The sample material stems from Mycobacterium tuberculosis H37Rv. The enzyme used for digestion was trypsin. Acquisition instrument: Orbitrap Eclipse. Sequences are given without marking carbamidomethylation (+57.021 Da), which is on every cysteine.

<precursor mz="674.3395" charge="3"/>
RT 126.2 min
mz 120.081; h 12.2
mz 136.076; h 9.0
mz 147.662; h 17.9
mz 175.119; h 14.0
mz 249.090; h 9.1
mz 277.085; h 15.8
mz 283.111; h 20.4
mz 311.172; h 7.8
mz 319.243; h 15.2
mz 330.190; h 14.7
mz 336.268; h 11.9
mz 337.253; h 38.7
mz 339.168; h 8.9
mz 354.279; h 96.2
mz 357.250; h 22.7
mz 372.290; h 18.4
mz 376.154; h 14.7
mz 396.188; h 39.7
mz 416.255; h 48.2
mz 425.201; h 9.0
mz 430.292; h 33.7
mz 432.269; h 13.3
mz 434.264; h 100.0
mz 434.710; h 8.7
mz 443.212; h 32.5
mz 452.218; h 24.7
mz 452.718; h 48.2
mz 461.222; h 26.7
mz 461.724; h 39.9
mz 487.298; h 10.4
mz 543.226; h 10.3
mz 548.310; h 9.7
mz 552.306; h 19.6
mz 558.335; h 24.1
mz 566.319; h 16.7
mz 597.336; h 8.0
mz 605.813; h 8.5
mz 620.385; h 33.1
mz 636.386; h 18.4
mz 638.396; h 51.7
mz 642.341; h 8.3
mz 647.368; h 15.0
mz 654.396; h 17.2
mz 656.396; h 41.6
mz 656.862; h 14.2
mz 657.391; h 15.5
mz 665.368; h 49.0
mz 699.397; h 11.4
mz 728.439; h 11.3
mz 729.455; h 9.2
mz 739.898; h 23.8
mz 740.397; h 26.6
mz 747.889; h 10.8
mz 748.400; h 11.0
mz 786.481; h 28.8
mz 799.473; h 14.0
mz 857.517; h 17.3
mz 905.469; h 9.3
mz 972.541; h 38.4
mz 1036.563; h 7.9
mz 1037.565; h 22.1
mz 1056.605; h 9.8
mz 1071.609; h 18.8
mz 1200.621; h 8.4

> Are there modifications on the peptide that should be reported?
Yes, record cyclisation to pyroglutamate on the N-terminus and oxidation on M5.

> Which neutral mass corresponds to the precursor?
2019.997 Da, the result of (m/z minus 1.00728) times 3.

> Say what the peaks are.
175.12 y1
416.26 y3
487.30 y4
558.34 y5
728.44 y7
799.47 y8
1056.61 y11
597.34 y12(2+)
739.90 y15(2+)
339.17 b3
396.19 b4
543.23 b5
311.17 a3
740.40 y15(2+) M+1

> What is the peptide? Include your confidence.
[Gln->pyro-Glu]-QNLGM[Oxidation]PGMHGTVAAVAALQR, 90%; alternatively [Gln->pyro-Glu]-QNLGMPGM[Oxidation]HGTVAAVAALQR, 5%
The site of the modification is ambiguous.

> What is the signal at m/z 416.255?
The peak at m/z 416.255 is assigned to y3, which represents the last 3 residues (LQR), charge 1+.